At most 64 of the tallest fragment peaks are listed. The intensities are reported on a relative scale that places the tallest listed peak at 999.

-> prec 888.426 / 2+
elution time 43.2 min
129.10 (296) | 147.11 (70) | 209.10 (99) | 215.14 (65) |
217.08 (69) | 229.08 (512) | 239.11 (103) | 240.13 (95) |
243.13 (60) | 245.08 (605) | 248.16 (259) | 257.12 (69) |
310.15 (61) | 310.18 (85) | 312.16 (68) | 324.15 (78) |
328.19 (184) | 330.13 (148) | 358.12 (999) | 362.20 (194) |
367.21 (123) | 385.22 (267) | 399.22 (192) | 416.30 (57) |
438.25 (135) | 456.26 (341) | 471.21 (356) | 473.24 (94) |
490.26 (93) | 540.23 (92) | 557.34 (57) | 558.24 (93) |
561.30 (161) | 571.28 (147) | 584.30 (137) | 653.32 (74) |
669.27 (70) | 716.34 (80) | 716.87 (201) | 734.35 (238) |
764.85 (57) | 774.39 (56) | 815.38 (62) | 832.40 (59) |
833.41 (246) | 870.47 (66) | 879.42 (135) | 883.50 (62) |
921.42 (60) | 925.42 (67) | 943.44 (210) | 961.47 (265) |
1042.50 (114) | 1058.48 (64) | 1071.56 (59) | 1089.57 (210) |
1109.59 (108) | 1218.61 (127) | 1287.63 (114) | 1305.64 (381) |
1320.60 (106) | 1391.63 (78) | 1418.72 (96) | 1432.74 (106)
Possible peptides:
1. [+42.0106]-ADELSEKQVYDAHTK (high)
PTMs: acetylation on the N-terminus; Molecular formula: C76H118N20O29; Intensity explained: 78%; Protein match: Caveolin-1 (CAV1, Q03135); Residues: 33-47; Species: Homo sapiens; Neutral mass: 1774.837 Da; Residues the ladder does not order: A1-D2
Fragment annotation: 147.11 is y1, 248.16 is y2, 385.22 is y3, 456.26 is y4, 571.28 is y5, 734.35 is y6, 833.41 is y7, 961.47 is y8, 1089.57 is y9, 1218.61 is y10, 1305.64 is y11, 653.32 is y11++, 1418.72 is y12, 774.39 is y13++, 229.08 is b2, 358.12 is b3, 471.21 is b4, 558.24 is b5, 815.38 is b7, 943.44 is b8, 1042.50 is b9, 1320.60 is b11, 1391.63 is b12, 764.85 is b13++, 129.10 is y1-H2O, 367.21 is y3-H2O, 438.25 is y4-H2O, 716.34 is y6-H2O, 1071.56 is y9-H2O, 1287.63 is y11-H2O, 540.23 is b5-H2O, 669.27 is b6-H2O, 925.42 is b8-H2O, 330.13 is a3, 879.42 is precursor-H2O++, 209.10 is internal AH, 215.14 is internal EL-CO, 217.08 is internal SE, 239.11 is internal HT, 243.13 is internal EL, 245.08 is internal DE, 310.15 is internal AHT, 473.24 is internal SEKQ

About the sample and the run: The biological source of the sample is Homo sapiens. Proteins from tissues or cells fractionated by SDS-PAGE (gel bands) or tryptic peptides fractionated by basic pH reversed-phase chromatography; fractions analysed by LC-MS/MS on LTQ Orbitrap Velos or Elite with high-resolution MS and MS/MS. Experimental condition: clinical group: histologically normal; time: fetal; material: gut; extract: basic reversed-phase peptide fractionation; method: basic reversed-phase fractionation, LTQ Orbitrap Elite; fraction: 23. Fragmentation | HCD.